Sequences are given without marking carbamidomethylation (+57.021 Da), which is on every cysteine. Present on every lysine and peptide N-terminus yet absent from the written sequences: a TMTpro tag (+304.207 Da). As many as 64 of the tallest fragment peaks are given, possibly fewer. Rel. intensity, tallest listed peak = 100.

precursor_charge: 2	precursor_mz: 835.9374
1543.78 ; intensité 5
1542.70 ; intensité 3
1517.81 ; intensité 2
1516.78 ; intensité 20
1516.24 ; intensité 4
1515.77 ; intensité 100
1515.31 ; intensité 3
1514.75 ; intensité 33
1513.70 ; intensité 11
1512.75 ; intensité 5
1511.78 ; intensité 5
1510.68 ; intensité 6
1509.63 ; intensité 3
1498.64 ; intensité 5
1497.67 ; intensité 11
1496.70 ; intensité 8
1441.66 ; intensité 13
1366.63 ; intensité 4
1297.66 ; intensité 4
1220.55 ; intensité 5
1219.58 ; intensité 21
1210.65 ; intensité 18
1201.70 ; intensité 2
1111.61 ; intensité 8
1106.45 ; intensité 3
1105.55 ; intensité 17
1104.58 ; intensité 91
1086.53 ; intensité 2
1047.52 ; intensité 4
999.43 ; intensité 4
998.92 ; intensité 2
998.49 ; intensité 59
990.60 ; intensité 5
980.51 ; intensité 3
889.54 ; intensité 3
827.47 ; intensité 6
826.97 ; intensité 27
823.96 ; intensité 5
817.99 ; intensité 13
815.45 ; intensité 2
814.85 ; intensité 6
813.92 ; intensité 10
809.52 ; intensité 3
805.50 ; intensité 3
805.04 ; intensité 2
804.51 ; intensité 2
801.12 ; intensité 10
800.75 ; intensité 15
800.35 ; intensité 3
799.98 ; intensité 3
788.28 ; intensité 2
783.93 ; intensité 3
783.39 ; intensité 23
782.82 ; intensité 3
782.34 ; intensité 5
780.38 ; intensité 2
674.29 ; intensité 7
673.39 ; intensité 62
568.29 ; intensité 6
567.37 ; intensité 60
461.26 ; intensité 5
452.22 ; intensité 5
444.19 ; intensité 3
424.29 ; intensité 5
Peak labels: 424.29 is a1, 444.19 is y4-NH3, 452.22 is b1, 461.26 is y4, 567.37 is b2, 568.29 is b2 13C, 673.39 is y6, 674.29 is y6 13C, 782.34 is b5, 826.97 is precursor-H2O^2, 889.54 is y8, 980.51 is b7-H2O, 990.60 is y9, 998.49 is b7, 1047.52 is y10, 1086.53 is y11-H2O, 1104.58 is y11, 1105.55 is y11 13C, 1111.61 is b8, 1210.65 is b9, 1219.58 is y12, 1220.55 is y12 13C, 1297.66 is b10, 1496.70 is b12
Candidate peptides:
- FDGGTTDLVSQAR (confidence 0.99)
Formula: C65[13C]7H116N18[15N]2O25
Calculated mass: 1669.8596 Da
Cleavages seen: 10 of 12
Neutral mass: 1669.860 Da

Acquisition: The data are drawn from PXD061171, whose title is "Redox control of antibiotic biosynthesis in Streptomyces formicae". Species: Streptomyces formicae. Conditions of this sample: material: whole-cell biomass; medium: SFM agar; time: 5 days growth. Enzymatic digestion was performed using trypsin. Precursors were fragmented using CID; instrument: Orbitrap Eclipse. Fragments were measured at unit resolution, so match them within 0.5 m/z.